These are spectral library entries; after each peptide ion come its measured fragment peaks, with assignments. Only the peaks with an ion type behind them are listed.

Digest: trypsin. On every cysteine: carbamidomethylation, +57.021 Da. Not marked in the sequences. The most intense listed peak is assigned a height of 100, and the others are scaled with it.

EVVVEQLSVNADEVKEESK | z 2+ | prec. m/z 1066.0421
-----
129.103 -- 7 (y1-H2O)
147.112 -- 8 (y1)
201.123 -- 27 (a2)
211.108 -- 7 (b2-H2O)
217.082 -- 8 (int(ES))
229.118 -- 69 (b2)
234.145 -- 11 (y2)
310.175 -- 35 (b3-H2O)
328.186 -- 100 (b3)
357.176 -- 12 (int(VEQ))
399.260 -- 8 (a4)
409.245 -- 23 (b4-H2O)
427.254 -- 26 (b4)
492.228 -- 20 (y4)
538.286 -- 8 (b5-H2O)
556.297 -- 12 (b5)
620.324 -- 29 (y5)
684.355 -- 23 (b6)
719.389 -- 7 (y6)
797.438 -- 10 (b7)
848.433 -- 22 (y7)
902.445 -- 9 (y16^2)
951.982 -- 11 (y17^2)
1034.500 -- 8 (y9)
1057.030 -- 11 (p-H2O^2)
1131.518 -- 8 (y10-NH3)
1148.543 -- 56 (y10)
1247.609 -- 32 (y11)
1334.641 -- 100 (y12)
1447.717 -- 28 (y13)
1448.732 -- 29 (y13+i)
1558.743 -- 17 (y14-NH3)
1575.777 -- 8 (y14)
1576.782 -- 11 (y14+i)
-----
Confidence in the match: confident

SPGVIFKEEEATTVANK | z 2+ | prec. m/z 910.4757
-----
129.102 -- 77 (y1-H2O)
130.086 -- 8 (y1-NH3)
147.113 -- 25 (y1)
157.097 -- 22 (a2)
185.092 -- 20 (b2)
242.113 -- 83 (b3)
244.129 -- 17 (y2-NH3)
254.150 -- 23 (int(PGV))
261.155 -- 69 (y2)
276.170 -- 15 (int(FK))
313.187 -- 73 (a4)
315.165 -- 8 (y3-NH3)
323.170 -- 8 (b4-H2O)
332.192 -- 86 (y3)
341.181 -- 98 (b4)
367.232 -- 7 (int(PGVI))
426.270 -- 25 (a5)
431.260 -- 27 (y4)
436.254 -- 21 (b5-H2O)
454.265 -- 70 (b5)
532.309 -- 26 (y5)
583.322 -- 20 (b6-H2O)
601.333 -- 31 (b6)
633.355 -- 25 (y6)
635.817 -- 16 (b12-H2O^2)
683.845 -- 23 (y12^2)
686.345 -- 34 (b13-H2O^2)
704.391 -- 19 (y7)
729.428 -- 21 (b7)
735.878 -- 7 (b14-H2O^2)
740.387 -- 23 (y13^2)
818.433 -- 30 (y15^2)
833.433 -- 19 (y8)
840.458 -- 7 (b8-H2O)
858.464 -- 18 (b8)
866.954 -- 23 (y16^2)
901.467 -- 52 (p-H2O^2)
962.474 -- 24 (y9)
1091.518 -- 54 (y10)
1116.551 -- 21 (b10)
1187.590 -- 20 (b11)
1219.615 -- 67 (y11)
1270.628 -- 7 (b12-H2O)
1288.634 -- 10 (b12)
1366.683 -- 100 (y12)
1371.676 -- 10 (b13-H2O)
1389.674 -- 14 (b13)
1470.744 -- 10 (b14-H2O)
1479.770 -- 52 (y13)
1488.750 -- 17 (b14)
1559.789 -- 22 (b15)
1635.847 -- 9 (y15)
-----
Confidence in the match: confident